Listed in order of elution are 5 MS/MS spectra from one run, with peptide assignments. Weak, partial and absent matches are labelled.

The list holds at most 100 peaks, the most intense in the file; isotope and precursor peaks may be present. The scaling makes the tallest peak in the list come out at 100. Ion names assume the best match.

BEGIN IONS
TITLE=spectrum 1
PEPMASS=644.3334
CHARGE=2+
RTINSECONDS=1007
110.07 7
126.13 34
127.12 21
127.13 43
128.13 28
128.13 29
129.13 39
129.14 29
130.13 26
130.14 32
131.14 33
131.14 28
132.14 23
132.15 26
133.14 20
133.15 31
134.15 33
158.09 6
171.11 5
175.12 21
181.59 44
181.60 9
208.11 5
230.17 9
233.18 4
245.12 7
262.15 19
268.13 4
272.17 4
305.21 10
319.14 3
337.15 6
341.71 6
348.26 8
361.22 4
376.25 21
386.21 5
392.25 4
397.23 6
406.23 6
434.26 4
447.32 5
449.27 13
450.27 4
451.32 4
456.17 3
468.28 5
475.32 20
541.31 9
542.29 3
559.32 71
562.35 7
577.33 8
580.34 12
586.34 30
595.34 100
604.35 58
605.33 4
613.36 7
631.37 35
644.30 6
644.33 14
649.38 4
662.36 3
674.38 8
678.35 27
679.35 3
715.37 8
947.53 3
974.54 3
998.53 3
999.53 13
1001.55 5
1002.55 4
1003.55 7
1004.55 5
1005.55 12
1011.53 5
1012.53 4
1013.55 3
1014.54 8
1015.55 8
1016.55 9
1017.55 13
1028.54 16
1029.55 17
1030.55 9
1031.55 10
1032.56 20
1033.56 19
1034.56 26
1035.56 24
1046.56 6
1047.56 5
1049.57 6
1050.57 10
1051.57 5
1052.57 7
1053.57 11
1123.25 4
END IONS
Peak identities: 175.12 y1 | 262.15 y2 | 361.22 y3 | 559.32 y5 | 376.25 b1 | 475.32 b2 | 562.35 b3 | 158.09 y1-NH3 | 245.12 y2-NH3 | 541.31 y5-H2O | 542.29 y5-NH3 | 715.37 y7-H3PO4 | 631.37 b4-H3PO4 | 348.26 a1 | 447.32 a2 | 595.34 precursor-H3PO4++ | 644.33 precursor++ | 305.21 intact tag | 126.13 reporter | 127.12 reporter | 127.13 reporter | 128.13 reporter | 128.13 reporter | 129.13 reporter | 129.14 reporter | 130.13 reporter | 130.14 reporter | 131.14 reporter | 131.14 reporter | 132.14 reporter | 132.15 reporter | 133.14 reporter | 133.15 reporter | 134.15 reporter
Likeliest peptide: [+304.2071]-AVSS[+79.9663]PTVSR - 0.99
Chemical formula: C45[13C]7H92N13[15N]2O20P | Backbone bonds with an ion: 7 of 8 | Protein: Tubulin polymerization-promoting protein (Tppp, Q7TQD2)

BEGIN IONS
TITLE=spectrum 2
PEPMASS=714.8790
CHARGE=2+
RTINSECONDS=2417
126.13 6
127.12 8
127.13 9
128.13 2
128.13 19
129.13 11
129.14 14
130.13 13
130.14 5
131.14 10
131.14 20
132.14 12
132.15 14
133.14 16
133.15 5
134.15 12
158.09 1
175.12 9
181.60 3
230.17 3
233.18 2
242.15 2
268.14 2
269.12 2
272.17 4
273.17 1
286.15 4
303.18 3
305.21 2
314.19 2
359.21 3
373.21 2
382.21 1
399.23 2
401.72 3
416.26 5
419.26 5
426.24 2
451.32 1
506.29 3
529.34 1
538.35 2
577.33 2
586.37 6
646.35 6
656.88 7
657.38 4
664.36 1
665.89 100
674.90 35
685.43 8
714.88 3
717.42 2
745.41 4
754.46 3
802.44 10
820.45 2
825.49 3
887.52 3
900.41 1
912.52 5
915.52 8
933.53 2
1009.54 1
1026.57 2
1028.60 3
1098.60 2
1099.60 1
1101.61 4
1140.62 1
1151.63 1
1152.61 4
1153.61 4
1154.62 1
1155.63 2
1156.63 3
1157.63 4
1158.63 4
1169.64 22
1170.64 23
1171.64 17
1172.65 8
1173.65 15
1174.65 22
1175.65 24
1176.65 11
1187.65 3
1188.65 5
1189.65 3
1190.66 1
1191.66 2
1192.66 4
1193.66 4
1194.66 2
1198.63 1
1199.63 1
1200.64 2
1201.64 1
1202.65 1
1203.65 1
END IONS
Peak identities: 175.12 y1 | 303.18 y2 | 416.26 y3 | 529.34 y4 | 586.37 y5 | 685.43 y6 | 419.26 b1 | 506.29 b2 | 577.33 b3 | 900.41 b6 | 158.09 y1-NH3 | 286.15 y2-NH3 | 399.23 y3-NH3 | 754.46 y7-H3PO4 | 825.49 y8-H3PO4 | 912.52 y9-H3PO4 | 646.35 b4-H3PO4 | 745.41 b5-H3PO4 | 802.44 b6-H3PO4 | 915.52 b7-H3PO4 | 1028.60 b8-H3PO4 | 665.89 precursor-H3PO4++ | 714.88 precursor++ | 242.15 int. IQ | 305.21 intact tag | 126.13 reporter | 127.12 reporter | 127.13 reporter | 128.13 reporter | 128.13 reporter | 129.13 reporter | 129.14 reporter | 130.13 reporter | 130.14 reporter | 131.14 reporter | 131.14 reporter | 132.14 reporter | 132.15 reporter | 133.14 reporter | 133.15 reporter | 134.15 reporter
Likeliest peptide: [+304.2071]-NSAS[+79.9663]VGIIQR - 0.99
Chemical formula: C51[13C]7H103N16[15N]2O21P | Backbone bonds with an ion: 9 of 9 | Protein: Glycerol-3-phosphate acyltransferase 3 (Gpat3, Q8C0N2)

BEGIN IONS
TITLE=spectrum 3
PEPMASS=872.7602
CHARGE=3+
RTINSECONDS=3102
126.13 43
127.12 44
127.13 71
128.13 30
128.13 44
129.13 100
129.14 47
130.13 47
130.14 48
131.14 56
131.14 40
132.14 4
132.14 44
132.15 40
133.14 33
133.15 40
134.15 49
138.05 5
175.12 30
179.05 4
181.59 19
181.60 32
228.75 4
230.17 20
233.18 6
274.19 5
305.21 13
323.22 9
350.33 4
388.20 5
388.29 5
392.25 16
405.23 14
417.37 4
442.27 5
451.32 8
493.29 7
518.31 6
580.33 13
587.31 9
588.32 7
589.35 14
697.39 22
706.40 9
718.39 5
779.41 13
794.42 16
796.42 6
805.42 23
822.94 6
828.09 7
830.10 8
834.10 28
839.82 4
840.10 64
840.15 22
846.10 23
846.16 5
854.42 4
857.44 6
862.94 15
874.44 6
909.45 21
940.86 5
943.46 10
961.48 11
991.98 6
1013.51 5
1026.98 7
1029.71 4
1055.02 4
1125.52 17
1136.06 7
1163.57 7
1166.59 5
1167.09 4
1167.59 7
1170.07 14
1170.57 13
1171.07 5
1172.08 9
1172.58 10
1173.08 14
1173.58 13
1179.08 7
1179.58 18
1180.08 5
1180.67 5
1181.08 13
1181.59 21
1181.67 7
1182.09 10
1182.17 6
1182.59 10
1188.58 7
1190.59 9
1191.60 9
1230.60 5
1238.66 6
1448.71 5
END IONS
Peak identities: 175.12 y1 | 274.19 y2 | 405.23 y3 | 518.31 y4 | 589.35 y5 | 718.39 y6 | 805.42 y7 | 854.42 y12++ | 392.25 b1 | 493.29 b2 | 580.33 b3 | 794.42 b5 | 909.45 b6 | 1125.52 b8 | 779.41 b9++ | 822.94 b10++ | 388.20 y3-NH3 | 874.44 y8-H3PO4 | 961.48 y9-H3PO4 | 697.39 y10-H3PO4++ | 862.94 y13-H3PO4++ | 1013.51 y16-H3PO4++ | 857.44 b11-H3PO4++ | 840.10 precursor-H3PO4+++ | 305.21 intact tag | 126.13 reporter | 127.12 reporter | 127.13 reporter | 128.13 reporter | 128.13 reporter | 129.13 reporter | 129.14 reporter | 130.13 reporter | 130.14 reporter | 131.14 reporter | 131.14 reporter | 132.14 reporter | 132.14 reporter | 132.15 reporter | 133.14 reporter | 133.15 reporter | 134.15 reporter
Likeliest peptide: [+304.2071]-STSVDDTDK[+304.2071]SS[+79.9663]SEAIMVR - 0.90; alternatively [+304.2071]-STSVDDTDK[+304.2071]SSS[+79.9663]EAIMVR - 0.05
Chemical formula: C92[13C]14H181N24[15N]4O43PS | Backbone bonds with an ion: 15 of 17 | Protein: Cordon-bleu protein-like 1 (Cobll1, Q3UMF0)

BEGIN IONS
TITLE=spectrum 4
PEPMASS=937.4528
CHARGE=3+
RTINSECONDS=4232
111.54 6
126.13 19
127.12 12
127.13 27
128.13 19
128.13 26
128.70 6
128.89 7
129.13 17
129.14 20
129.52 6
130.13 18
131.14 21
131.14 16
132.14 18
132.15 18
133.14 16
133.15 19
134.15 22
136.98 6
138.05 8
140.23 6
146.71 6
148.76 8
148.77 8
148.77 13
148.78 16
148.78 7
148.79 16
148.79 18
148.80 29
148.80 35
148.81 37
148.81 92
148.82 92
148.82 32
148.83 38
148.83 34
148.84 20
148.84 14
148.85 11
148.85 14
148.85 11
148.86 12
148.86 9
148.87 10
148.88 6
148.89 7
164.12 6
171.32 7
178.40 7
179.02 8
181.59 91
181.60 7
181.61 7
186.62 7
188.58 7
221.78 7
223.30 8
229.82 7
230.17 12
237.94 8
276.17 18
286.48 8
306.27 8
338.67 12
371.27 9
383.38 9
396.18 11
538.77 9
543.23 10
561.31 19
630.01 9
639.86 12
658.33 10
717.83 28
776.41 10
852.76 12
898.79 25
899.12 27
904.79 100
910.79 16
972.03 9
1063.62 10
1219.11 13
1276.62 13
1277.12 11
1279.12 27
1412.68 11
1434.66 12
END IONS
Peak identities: 276.17 y2 | 561.31 y4 | 338.67 y5++ | 396.18 y6++ | 1434.66 y12 | 717.83 y12++ | 658.33 y5-H2O | 639.86 b6-H3PO4++ | 776.41 b8-H3PO4++ | 1219.11 b16-H3PO4++ | 904.79 precursor-H3PO4+++ | 126.13 reporter | 127.12 reporter | 127.13 reporter | 128.13 reporter | 128.13 reporter | 129.13 reporter | 129.14 reporter | 130.13 reporter | 131.14 reporter | 131.14 reporter | 132.14 reporter | 132.15 reporter | 133.14 reporter | 133.15 reporter | 134.15 reporter
Likeliest peptide: [+304.2071]-K[+304.2071]DELS[+79.9663]DWSLAGEDDRETR - 0.90
Chemical formula: C103[13C]14H187N28[15N]4O45P | Backbone bonds with an ion: 5 of 17 | Protein: RNA-binding protein FXR1 (Fxr1, Q61584)

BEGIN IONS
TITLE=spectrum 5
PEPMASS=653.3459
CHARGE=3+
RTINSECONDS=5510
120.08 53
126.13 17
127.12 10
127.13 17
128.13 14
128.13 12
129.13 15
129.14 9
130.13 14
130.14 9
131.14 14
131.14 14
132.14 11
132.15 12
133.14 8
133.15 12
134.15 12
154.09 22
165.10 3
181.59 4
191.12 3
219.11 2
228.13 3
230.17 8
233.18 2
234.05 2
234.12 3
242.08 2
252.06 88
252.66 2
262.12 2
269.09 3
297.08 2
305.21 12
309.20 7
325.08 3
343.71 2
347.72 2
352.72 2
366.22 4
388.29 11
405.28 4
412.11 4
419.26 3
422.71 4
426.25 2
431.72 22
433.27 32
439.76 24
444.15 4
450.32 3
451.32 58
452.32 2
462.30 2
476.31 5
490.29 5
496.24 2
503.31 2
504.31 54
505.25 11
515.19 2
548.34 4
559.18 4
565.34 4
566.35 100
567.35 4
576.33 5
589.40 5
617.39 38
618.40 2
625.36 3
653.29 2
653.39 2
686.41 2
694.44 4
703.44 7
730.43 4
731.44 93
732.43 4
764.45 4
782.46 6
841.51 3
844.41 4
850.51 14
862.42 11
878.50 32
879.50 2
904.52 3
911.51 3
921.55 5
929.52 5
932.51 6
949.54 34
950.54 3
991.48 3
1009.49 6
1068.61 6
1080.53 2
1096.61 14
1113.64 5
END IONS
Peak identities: 451.32 y1 | 504.31 b2 | 617.39 b3 | 686.41 b4-H2O | 476.31 a2 | 589.40 a3 | 120.08 Imm-F | 305.21 intact tag | 126.13 reporter | 127.12 reporter | 127.13 reporter | 128.13 reporter | 128.13 reporter | 129.13 reporter | 129.14 reporter | 130.13 reporter | 130.14 reporter | 131.14 reporter | 131.14 reporter | 132.14 reporter | 132.15 reporter | 133.14 reporter | 133.15 reporter | 134.15 reporter | 452.32 y1 13C | 618.40 b3 13C
Likeliest peptide: [+304.2071]-AQLSQY[+79.9663]FDAVK[+304.2071] - 0.45; alternatively [+304.2071]-AQLS[+79.9663]QYFDAVK[+304.2071] - 0.40
Protein: WW domain-binding protein 11 (Wbp11, Q923D5)

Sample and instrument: Organism(s): Mus musculus. Enzyme: trypsin. Fragmented using HCD.